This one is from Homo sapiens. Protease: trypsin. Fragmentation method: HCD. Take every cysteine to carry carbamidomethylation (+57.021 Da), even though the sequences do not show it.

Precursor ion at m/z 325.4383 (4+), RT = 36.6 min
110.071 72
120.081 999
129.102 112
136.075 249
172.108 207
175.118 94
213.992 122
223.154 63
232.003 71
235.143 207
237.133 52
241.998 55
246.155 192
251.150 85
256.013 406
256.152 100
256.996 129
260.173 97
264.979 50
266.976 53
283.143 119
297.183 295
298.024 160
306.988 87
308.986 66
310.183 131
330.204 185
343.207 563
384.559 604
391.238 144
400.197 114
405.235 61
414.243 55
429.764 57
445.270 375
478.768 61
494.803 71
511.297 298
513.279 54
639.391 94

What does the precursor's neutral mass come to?
Subtract 1.00728 from the m/z and multiply the result by 4: 1297.724 Da.

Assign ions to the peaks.
y1 (175.118), y2 (246.155), y3 (343.207), y3^2 (172.108), y4 (414.243), y5 (511.297), y5^2 (256.152), y6 (639.391), y8^2 (445.270), y8^3 (297.183), y9^2 (494.803), y9^3 (330.204), y10^3 (384.559), b8^2 (478.768), a2 (283.143), int HI-CO (223.154), int VH (237.133), int HI (251.150), int YVH (400.197), int YVHI (513.279), imm(H) (110.071), imm(F) (120.081), imm(Y) (136.075)

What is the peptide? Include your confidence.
{"FYVHIKPAPAR": 0.99}